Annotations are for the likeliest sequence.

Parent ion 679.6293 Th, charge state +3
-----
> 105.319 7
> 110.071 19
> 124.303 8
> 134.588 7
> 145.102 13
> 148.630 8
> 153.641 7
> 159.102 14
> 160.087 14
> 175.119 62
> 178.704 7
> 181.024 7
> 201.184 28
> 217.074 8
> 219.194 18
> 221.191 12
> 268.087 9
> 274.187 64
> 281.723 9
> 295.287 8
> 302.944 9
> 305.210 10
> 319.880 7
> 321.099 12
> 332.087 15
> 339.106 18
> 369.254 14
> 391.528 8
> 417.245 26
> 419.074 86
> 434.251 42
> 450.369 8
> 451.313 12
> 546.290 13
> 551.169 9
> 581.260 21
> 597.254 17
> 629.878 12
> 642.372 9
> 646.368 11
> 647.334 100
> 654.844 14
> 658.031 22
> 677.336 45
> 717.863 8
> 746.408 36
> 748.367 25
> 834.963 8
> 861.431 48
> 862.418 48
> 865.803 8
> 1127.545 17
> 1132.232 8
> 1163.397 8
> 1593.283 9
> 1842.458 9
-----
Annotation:
y1 +R	175.119
y3 +LE	417.245
y4 +E	546.290
y5 +T	647.334
y6 +V	746.408
y7 +D	861.431
b1 +(itraq8)-E	434.251
b3 +QD	677.336
b4 +A	748.367
b5 +N	862.418
intact tag	305.210
Proposed sequence: (itraq8)-EQDANS(ph)M(ox)DVTELER - high, 99%
Formula: C71[13C]7H130N22[15N]O36PS
Error: -2.5 ppm
Bond coverage: 10 of 13
Precursor neutral mass: 2035.866 Da
Residues the ladder does not order: Q2-D3, S6-M7, L12-E13

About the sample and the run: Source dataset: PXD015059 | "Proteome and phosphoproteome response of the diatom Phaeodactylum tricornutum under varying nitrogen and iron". The biological source of the sample is Phaeodactylum tricornutum. Trypsin digestion, iTRAQ 8-plex labelling, fractionation, IMAC phosphopeptide enrichment for phospho runs, LC-MS/MS on LTQ Orbitrap Velos or Velos Pro. Recorded for this sample: material: cells; fraction: fraction 2. Data were collected on LTQ Orbitrap Velos.